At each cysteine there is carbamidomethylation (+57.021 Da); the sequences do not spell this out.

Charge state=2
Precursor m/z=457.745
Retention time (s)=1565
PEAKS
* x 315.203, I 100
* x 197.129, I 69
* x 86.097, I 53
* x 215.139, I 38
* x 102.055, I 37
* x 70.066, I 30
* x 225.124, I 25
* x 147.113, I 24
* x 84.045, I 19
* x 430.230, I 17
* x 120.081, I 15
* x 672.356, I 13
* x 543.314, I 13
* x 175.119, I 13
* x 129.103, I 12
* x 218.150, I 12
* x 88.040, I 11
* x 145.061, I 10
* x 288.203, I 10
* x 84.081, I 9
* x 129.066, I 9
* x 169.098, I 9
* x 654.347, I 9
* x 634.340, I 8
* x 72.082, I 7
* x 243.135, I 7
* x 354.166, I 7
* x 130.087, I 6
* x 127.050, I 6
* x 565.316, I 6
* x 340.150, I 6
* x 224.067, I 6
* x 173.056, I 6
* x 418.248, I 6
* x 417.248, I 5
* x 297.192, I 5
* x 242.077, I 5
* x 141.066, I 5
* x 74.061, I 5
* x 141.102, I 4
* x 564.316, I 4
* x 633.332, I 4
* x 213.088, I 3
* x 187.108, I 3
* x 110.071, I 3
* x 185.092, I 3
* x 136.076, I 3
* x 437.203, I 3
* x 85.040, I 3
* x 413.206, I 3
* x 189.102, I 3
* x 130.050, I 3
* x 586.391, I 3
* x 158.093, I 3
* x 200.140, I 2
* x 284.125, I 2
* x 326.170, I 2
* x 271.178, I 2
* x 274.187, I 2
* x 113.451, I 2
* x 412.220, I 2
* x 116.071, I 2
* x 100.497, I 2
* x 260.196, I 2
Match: ELELDPAK (99%)
Elemental formula: C40H67N9O15
Intensity explained: 66%
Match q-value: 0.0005
From protein: Acetyl-CoA C-acetyltransferase (M513_10372, A0A085NEL3)
Residues: 332-339
Precursor neutral mass: 913.475 Da
Order not shown by the fragments: E1-L2
Fragment assignments: P immonium at 70.066 | E-H2O immonium at 84.045 | K-NH3 immonium at 84.081 | L/I immonium at 86.097 | D immonium at 88.040 | a1 at 102.055 | y1-H2O at 129.103 | y1-NH3 at 130.087 | int. PA-CO at 141.102 | y1 at 147.113 | int. PA at 169.098 | int. DP-CO at 185.092 | y2-H2O at 200.140 | int. DP at 213.088 | a2 at 215.139 | y2 at 218.150 | b2-H2O at 225.124 | b2 at 243.135 | int. DPA at 284.125 | y3-H2O at 297.192 | y3 at 315.203 | int. LDP at 326.170 | b3-H2O at 354.166 | y4-H2O at 412.220 | y4-NH3 at 413.206 | y4 at 430.230 | y5 at 543.314 | y6-H2O at 654.347 | y6 at 672.356

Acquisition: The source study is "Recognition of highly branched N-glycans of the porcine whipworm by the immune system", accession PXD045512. Biological source: Trichuris suis. The study characterises N-glycans of the porcine whipworm Trichuris suis and tests their recognition by lectins, C-reactive protein and infected pig sera using a natural glycan microarray. The deposited LC-MS/MS run is a proteomic identification of a selected SDS-PAGE gel band from worm material. Proteins were proteolysed with trypsin. Instrument used: Q Exactive.